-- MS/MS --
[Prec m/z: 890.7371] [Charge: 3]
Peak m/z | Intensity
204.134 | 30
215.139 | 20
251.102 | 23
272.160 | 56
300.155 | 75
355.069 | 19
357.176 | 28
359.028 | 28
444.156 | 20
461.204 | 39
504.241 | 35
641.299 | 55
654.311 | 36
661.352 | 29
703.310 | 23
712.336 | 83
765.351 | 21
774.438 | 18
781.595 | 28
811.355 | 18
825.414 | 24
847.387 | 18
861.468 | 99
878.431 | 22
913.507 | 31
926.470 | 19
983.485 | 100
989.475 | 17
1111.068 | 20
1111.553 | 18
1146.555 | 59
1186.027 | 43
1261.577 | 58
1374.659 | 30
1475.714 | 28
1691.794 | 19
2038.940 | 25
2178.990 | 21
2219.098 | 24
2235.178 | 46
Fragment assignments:
m/z 204.134: y2 +GK
m/z 504.241: y5 +NAD
m/z 641.299: y6 +H
m/z 712.336: y7 +A
m/z 825.414: y8 +I
m/z 926.470: y9 +T
m/z 983.485: y10 +G
m/z 1146.555: y11 +Y
m/z 1261.577: y12 +D
m/z 1374.659: y13 +I
m/z 1475.714: y14 +T
m/z 1691.794: y16 +SE
m/z 2038.940: y19 +AFE
m/z 1186.027: y23^2+
m/z 300.155: b2 +IE[Carbamidomethyl]
m/z 357.176: b3 +G
m/z 703.310: b7
m/z 2178.990: y21-CH4SO
m/z 272.160: a2
m/z 215.139: internal-TI
Leading candidate: IE[Carbamidomethyl]GAGM[Oxidation]AFESETIDYGTIAHNADGK [possible]; or [Carbamidomethyl]-IEGAGM[Oxidation]AFESETIDYGTIAHNADGK [unlikely]
Too few site-determining ions to place the modification firmly.
Precursor neutral mass: 2669.189 Da

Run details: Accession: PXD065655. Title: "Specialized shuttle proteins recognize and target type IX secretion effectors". Sample organism: Flavobacterium johnsoniae. Experimental condition: strain: CJ1827 (streptomycin-resistant derivative of ATCC 17061); material: cell lysate; medium: Casitone Yeast Extract (CYE); extract: anti-GFP co-immunoprecipitation after DSSO cross-linking. enzyme=trypsin. The experiment used Q Exactive Plus as its mass spectrometer. Where isotope peaks gave a fragment's charge, it was converted to its singly charged m/z.